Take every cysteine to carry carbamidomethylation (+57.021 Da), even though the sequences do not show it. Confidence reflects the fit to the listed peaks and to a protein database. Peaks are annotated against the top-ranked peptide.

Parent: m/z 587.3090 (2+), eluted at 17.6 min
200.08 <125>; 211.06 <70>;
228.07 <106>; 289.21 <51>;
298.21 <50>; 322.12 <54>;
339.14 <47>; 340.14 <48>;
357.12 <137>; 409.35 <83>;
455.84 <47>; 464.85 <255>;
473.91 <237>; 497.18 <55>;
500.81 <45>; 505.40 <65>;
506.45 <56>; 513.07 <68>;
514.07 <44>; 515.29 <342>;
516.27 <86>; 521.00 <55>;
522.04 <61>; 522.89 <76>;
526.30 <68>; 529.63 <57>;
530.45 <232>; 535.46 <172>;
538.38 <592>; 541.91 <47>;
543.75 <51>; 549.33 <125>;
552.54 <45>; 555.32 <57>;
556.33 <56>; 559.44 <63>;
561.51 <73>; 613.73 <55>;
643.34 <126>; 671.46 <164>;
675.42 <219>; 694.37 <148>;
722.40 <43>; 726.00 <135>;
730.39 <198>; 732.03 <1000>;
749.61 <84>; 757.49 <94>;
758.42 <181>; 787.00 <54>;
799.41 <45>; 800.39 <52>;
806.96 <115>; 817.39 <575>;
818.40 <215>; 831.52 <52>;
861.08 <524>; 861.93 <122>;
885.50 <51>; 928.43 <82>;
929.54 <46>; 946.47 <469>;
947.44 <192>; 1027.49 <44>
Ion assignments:
289.21 → y3 +AAK
515.29 → y5 +PE
643.34 → y6 +K
322.12 → y6++
730.39 → y7 +S
817.39 → y8 +S
409.35 → y8++
946.47 → y9 +E
473.91 → y9++
530.45 → y10++ +L
228.07 → b2 +NL
357.12 → b3 +E
885.50 → b8
1027.49 → b10 +AA
497.18 → y5-H2O
799.41 → y8-H2O
800.39 → y8-NH3
464.85 → y9-H2O++
211.06 → b2-NH3
339.14 → b3-H2O
340.14 → b3-NH3
200.08 → a2 or y2-H2O
928.43 → y9-H2O or a9
516.27 → y5 isotope
818.40 → y8 isotope
947.44 → y9 isotope
Peptide call: NLESSKPEAAK (prob. 99%)
Calculated mass: 1172.6037 Da
Mass error: -0.2 ppm
Share of listed intensity explained: 44%
Backbone bonds with an ion: 8 of 10
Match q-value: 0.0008
Taxon: Mesomycoplasma hyopneumoniae
Observed mass: 1172.603 Da
Stretches of unproven order: P7-E8

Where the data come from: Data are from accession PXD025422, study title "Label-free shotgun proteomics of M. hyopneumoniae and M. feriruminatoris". The study covers Mesomycoplasma hyopneumoniae 232 and Mycoplasma feriruminatoris. Enzymatic digestion was performed using trypsin. Fragmentation by CID; spectra measured on LTQ Orbitrap Velos. The fragment scans are low resolution (about ±0.5 m/z).